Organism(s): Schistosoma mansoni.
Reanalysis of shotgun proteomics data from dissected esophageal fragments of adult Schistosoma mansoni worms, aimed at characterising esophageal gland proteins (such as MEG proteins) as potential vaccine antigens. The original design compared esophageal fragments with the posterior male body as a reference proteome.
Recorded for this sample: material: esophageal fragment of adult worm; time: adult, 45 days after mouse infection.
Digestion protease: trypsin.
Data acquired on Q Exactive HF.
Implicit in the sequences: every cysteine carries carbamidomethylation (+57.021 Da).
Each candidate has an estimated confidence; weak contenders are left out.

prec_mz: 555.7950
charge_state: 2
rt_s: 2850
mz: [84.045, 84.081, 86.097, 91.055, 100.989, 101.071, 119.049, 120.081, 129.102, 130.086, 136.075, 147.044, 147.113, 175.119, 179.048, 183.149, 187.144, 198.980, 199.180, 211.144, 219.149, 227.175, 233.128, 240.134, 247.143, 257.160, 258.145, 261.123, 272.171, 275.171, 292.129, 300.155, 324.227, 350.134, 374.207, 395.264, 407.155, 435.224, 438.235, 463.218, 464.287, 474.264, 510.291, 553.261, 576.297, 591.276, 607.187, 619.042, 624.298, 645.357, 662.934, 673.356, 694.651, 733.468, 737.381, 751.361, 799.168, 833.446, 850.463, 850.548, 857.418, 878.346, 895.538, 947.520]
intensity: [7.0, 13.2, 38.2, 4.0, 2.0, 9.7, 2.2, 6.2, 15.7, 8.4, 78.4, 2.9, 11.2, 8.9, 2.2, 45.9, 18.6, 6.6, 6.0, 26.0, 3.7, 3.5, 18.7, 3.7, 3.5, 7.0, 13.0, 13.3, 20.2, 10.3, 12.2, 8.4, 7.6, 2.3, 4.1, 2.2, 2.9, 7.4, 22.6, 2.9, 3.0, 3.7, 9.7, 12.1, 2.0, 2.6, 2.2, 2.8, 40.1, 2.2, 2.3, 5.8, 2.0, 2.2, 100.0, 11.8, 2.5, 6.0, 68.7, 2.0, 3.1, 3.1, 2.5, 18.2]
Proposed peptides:
#1 YPLLADYQK (confidence 0.99)
Molecular formula: C53H79N11O15; Cleavages seen: 8 of 8; Neutral mass: 1109.575 Da; Residues the ladder does not order: none
Peak annotations: 84.05 immonium Q-NH3; 84.08 immonium K-NH3; 86.10 immonium L/I; 101.07 immonium Q; 129.10 y1-H2O; 130.09 y1-NH3; 136.08 immonium Y; 147.11 y1; 183.15 internal-PL-CO; 199.18 internal-LL-CO; 211.14 internal-PL; 227.18 internal-LL; 233.13 a2; 257.16 y2-H2O; 258.15 y2-NH3; 261.12 b2; 275.17 y2; 292.13 internal-YQ; 300.16 internal-LAD; 324.23 internal-PLL; 350.13 internal-ADY; 374.21 b3; 395.26 internal-PLLA; 407.16 internal-DYQ; 438.24 y3; 463.22 internal-LADY; 474.26 y8(2+); 510.29 internal-PLLAD; 553.26 y4; 624.30 y5; 645.36 a6; 673.36 b6; 737.38 y6; 833.45 y7-NH3; 850.46 y7; 947.52 y8